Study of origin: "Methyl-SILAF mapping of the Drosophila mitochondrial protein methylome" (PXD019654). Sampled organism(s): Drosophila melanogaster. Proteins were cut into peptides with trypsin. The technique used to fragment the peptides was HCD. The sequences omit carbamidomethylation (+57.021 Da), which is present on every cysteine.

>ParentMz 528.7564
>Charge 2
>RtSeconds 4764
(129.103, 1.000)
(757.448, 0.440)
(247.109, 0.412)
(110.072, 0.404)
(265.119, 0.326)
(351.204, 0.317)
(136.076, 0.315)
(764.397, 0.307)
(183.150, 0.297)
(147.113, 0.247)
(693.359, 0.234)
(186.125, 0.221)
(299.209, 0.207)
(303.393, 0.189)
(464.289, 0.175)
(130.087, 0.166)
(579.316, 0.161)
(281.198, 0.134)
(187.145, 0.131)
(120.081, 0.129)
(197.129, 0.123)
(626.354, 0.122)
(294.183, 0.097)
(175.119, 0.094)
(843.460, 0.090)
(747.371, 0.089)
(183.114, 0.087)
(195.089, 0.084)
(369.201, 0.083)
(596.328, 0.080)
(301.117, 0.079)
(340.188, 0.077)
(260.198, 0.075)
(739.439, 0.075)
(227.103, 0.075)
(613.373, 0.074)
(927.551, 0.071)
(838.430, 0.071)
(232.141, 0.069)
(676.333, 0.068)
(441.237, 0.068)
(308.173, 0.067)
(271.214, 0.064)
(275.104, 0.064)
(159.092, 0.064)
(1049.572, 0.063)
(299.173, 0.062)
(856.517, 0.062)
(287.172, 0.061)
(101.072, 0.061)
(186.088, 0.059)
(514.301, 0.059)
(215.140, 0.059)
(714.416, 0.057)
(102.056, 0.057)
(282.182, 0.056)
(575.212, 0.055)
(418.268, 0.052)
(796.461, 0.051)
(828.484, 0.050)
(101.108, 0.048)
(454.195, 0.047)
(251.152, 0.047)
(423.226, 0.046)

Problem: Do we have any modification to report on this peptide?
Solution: None.

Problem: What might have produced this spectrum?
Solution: EYANDIGFK, 99%

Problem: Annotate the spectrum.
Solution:
147.11: y1
294.18: y2
351.20: y3
464.29: y4
579.32: y5
693.36: y6
764.40: y7
129.10: y1-H2O
130.09: y1-NH3
676.33: y6-NH3
747.37: y7-NH3
275.10: b2-H2O
575.21: b5-H2O
102.06: a1
265.12: a2
301.12: internal AND
101.11: immonium K
120.08: immonium F
136.08: immonium Y

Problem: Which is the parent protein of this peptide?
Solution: Small ribosomal subunit protein uS14 (RpS29, Q9VH69), residues 45 to 53; it is shared, with other genes numbering 1.

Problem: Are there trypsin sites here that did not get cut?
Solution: Missed cleavages: none.